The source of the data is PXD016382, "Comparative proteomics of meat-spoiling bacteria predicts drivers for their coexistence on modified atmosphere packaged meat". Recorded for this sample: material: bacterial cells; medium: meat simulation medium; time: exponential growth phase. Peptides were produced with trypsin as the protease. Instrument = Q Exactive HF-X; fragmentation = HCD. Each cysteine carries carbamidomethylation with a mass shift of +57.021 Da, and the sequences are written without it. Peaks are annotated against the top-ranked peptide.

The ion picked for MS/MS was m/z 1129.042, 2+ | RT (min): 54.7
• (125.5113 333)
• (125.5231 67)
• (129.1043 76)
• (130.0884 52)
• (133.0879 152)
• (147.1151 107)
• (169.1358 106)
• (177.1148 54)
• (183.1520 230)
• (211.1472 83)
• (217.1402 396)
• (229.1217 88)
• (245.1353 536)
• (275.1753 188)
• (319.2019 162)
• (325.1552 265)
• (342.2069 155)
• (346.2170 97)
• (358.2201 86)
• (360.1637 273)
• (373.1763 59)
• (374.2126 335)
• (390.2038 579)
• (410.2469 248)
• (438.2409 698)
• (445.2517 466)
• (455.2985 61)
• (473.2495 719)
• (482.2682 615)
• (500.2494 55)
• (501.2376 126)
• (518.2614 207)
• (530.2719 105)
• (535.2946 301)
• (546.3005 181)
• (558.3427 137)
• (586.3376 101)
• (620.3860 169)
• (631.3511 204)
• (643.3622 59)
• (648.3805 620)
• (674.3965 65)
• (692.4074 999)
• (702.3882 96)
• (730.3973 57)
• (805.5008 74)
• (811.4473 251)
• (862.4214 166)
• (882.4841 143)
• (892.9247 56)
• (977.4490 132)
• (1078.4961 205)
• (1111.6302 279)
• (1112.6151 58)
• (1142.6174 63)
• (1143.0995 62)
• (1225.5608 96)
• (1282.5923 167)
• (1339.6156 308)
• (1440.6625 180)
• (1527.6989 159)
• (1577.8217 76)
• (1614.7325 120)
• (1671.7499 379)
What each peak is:
147.1151	y1
275.1753	y3
390.2038	y4
518.2614	y5
631.3511	y6
702.3882	y7
862.4214	y8
977.4490	y9
1078.4961	y10
1225.5608	y11
1282.5923	y12
1339.6156	y13
1440.6625	y14
1527.6989	y15
1614.7325	y16
1671.7499	y17
892.9247	y18++
245.1353	b2
358.2201	b3
473.2495	b4
586.3376	b5
643.3622	b6
730.3973	b7
129.1043	y1-H2O
130.0884	y1-NH3
373.1763	y4-NH3
501.2376	y5-NH3
217.1402	a2
445.2517	a4
558.3427	a5
342.2069	internal LDI
360.1637	internal MLD
Assignment: IMLDIGSSTGGFTDCALQN(deam)GAK (99%)
Monoisotopic mass: 2256.0402 Da; Explained intensity: 48%; Bonds covered: 19 of 21; Source protein: Putative 2'-O-ribose RNA methyltransferase (yqxC, A0A1D2JWQ7); Species: Brochothrix thermosphacta; Order not shown by the fragments: I1-M2, G20-A21